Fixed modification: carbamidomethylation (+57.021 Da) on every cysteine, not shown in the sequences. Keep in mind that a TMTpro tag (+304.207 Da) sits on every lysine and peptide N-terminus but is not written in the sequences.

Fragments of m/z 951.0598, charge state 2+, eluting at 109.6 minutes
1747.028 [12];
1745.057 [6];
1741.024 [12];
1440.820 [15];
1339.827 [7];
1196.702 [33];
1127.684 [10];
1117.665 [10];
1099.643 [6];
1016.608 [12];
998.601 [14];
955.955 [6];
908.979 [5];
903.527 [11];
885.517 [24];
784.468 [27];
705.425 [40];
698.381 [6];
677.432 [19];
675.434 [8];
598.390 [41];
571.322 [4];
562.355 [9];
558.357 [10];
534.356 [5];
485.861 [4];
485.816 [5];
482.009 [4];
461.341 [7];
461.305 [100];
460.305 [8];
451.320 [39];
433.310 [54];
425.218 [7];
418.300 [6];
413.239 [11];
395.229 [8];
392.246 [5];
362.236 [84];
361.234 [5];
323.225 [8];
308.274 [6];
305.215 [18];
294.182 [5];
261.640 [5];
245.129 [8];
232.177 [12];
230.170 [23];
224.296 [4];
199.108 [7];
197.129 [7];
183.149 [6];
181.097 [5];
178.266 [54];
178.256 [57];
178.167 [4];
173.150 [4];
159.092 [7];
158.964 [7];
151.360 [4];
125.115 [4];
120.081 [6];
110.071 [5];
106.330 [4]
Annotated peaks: y1 at 451.32, y2 at 598.39, y3 at 784.47, y4 at 885.52, y5 at 998.60, y6 at 1099.64, y7 at 1196.70, y9 at 1440.82, b1 at 362.24, b2 at 461.31, b3 at 558.36, b4 at 705.43, b6 at 903.53, b7 at 1016.61, b8 at 1117.67, a2 at 433.31, a4 at 677.43, int PT-H2O at 181.10, int VP at 197.13, int PT at 199.11, int PF at 245.13, int PTLT at 413.24, imm F at 120.08, imm W at 159.09, cleaved tag at 305.22
Sequence: GVPFPTLTWFK (0.90)
Monoisotopic mass: 1900.1108 Da
Precursor mass error: -3.0 ppm
Explained intensity: 63%
Protein: Titin (Ttn, A2ASS6)
Taxon: Mus musculus
Order not shown by the fragments: none

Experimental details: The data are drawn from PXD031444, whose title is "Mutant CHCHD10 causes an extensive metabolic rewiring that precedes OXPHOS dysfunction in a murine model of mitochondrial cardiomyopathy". Sampled organism(s): Mus musculus. Sample details: material: heart. Protein cleavage by trypsin. The instrument was Orbitrap Fusion Lumos, and the fragmentation method was HCD.